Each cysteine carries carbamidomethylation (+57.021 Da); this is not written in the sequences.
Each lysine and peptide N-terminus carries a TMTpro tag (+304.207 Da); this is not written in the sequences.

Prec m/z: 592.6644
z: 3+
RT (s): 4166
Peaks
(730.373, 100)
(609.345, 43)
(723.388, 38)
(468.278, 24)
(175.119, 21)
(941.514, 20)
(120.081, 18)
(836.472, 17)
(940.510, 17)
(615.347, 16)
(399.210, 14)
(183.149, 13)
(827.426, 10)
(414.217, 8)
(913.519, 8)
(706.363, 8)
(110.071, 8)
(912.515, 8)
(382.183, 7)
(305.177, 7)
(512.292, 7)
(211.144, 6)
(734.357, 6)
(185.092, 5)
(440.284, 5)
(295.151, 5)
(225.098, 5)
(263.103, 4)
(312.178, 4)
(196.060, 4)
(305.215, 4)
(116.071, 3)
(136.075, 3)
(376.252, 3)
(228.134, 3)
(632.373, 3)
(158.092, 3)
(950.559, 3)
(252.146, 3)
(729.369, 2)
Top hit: YFDPLINPISHR
Probability: 0.99
Could also be: -
Monoisotopic mass: 1774.9691 Da
Precursor mass error: +1.3 ppm
Bond coverage: 11 of 11
Protein's organism: Homo sapiens
Measured neutral mass: 1774.971 Da
Specificity: one end was not made by the enzyme
Labelled peaks: [(110.071, "Imm-H"), (120.081, "Imm-F"), (136.075, "Imm-Y"), (158.092, "y1-NH3"), (175.119, "y1"), (183.149, "PL-CO internal"), (211.144, "PL internal"), (225.098, "SH internal"), (228.134, "IN internal"), (263.103, "FD internal"), (295.151, "y2-NH3"), (305.177, "y5++"), (305.215, "intact tag"), (312.178, "y2"), (382.183, "y3-NH3"), (399.210, "y3"), (440.284, "a1"), (468.278, "b1"), (512.292, "y4"), (609.345, "y5"), (615.347, "b2"), (706.363, "y6-NH3"), (723.388, "y6"), (730.373, "b3"), (827.426, "b4"), (836.472, "y7"), (912.515, "a5"), (913.519, "a5 iso1"), (940.510, "b5"), (941.514, "b5 iso1")]

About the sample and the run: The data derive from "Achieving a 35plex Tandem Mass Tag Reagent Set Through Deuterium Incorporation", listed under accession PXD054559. Sample source (organism): Homo sapiens. Conditions of this sample: material: cells. Cleaved with trypsin. Frag. method: HCD.